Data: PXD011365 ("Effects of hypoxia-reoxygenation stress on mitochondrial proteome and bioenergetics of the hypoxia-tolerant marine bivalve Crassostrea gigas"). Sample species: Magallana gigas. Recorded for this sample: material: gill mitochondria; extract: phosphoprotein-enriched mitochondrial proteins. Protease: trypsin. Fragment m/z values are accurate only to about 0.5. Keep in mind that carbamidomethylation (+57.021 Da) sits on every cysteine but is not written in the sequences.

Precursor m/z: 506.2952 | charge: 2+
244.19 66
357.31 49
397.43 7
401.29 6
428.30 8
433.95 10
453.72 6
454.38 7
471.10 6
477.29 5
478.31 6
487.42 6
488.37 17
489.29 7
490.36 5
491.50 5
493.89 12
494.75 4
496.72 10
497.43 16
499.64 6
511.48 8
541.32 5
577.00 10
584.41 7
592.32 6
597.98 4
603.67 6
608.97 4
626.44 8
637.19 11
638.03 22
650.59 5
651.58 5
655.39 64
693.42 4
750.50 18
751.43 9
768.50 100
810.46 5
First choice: QQTLLALPQ
Probability: 80%
Not ruled out: n/a
Peak annotations: b7 = 768.50; y2 = 244.19; b6 = 655.39; y3 = 357.31; b7-H2O = 750.50; precursor-H2O 2+ = 497.43; b7-H2O isotope = 751.43; y4 = 428.30; b5 = 584.41; y5 = 541.32